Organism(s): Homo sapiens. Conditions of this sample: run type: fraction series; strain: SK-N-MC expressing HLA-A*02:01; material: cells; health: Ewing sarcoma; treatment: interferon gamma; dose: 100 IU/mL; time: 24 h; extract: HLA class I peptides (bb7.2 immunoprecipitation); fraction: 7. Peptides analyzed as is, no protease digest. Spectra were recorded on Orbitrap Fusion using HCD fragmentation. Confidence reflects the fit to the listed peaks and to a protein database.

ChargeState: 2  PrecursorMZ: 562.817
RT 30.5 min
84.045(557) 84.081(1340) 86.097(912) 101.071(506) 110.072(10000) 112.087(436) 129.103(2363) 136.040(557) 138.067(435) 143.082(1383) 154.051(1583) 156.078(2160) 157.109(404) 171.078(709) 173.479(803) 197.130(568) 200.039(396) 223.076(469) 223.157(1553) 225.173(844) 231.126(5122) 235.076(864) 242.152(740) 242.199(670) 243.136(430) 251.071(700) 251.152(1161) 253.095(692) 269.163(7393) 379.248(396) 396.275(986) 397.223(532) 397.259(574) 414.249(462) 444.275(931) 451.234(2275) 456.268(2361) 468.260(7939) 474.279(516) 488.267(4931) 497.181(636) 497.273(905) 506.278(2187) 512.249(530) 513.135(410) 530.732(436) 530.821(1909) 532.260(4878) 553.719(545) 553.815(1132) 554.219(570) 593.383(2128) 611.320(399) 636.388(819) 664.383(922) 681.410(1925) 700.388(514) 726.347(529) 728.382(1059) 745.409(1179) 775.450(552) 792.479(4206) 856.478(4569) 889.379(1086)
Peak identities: 269.16 (y2 +HI) | 397.26 (y3 +K) | 593.38 (y5 +PV) | 532.26 (b4) | 728.38 (b6 +PV) | 856.48 (b7 +K) | 497.27 (b8(2+) +H) | 251.15 (y2-H2O) | 379.25 (y3-H2O) | 468.26 (b4-CH4SO) | 664.38 (b6-CH4SO) | 792.48 (b7-CH4SO) | 488.27 (b8-H2O(2+)) | 242.20 (a2) | 700.39 (a6) | 530.82 (parent-CH4SO(2+)) | 553.82 (parent-H2O(2+)) | 84.08 (Imm-K-NH3) | 86.10 (Imm-L/I) | 110.07 (Imm-H) | 112.09 (Imm-R-NH3)
Peptide call: RLM[Oxidation]DPVKHI [near certain]
Elemental formula: C49H85N15O13S
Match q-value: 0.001
Protein: DmX-like protein 2 (DMXL2, Q8TDJ6)
Position in protein: 691-699
Organism: Homo sapiens
Order taken from the database: R1-D4, P5-V6